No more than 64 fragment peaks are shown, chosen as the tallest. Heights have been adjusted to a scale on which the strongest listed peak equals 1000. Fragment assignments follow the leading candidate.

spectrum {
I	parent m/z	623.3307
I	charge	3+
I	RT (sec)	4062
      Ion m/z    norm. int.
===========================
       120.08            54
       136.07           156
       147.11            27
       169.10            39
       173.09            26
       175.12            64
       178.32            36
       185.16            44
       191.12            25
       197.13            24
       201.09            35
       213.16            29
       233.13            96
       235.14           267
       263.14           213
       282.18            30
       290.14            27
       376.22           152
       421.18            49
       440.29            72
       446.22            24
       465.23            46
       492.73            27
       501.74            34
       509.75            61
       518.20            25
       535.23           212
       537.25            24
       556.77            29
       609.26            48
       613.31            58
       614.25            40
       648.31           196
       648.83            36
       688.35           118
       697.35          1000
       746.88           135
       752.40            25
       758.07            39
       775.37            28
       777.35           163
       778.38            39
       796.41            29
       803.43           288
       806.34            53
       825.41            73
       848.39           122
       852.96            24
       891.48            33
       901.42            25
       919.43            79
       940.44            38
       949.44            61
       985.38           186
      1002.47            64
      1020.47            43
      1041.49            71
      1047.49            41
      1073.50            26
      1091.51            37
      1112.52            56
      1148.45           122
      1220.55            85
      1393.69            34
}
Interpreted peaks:
m/z 175.12: y(1)
m/z 688.35: y(6)
m/z 825.41: y(7)
m/z 940.44: y(8)
m/z 1041.49: y(9)
m/z 1112.52: y(10)
m/z 556.77: y(10)^2+
m/z 613.31: y(11)^2+
m/z 648.83: y(12)^2+
m/z 1393.69: y(13)
m/z 697.35: y(13)^2+
m/z 746.88: y(14)^2+
m/z 803.43: y(15)^2+
m/z 852.96: y(16)^2+
m/z 263.14: b(2)
m/z 376.22: b(3)
m/z 235.14: a(2)
m/z 169.10: internal PA
m/z 173.09: internal AT
m/z 185.16: internal VL-28
m/z 197.13: internal VP
m/z 213.16: internal VL
m/z 282.18: internal PAL
m/z 136.07: immonium Y
Sequence: YVLVPALATN[Deamidated]HGAAQWR, 99%
Modifications: deamidation on N10 | Monoisotopic mass: 1866.9741 Da | Precursor mass error: -2.0 ppm | Bond coverage: 12 of 16 | Measured neutral mass: 1866.970 Da

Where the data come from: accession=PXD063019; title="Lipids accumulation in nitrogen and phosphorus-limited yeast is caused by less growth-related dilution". Species listed for the study: Yarrowia lipolytica and Rhodotorula toruloides. Cleaved with trypsin. These are HCD spectra.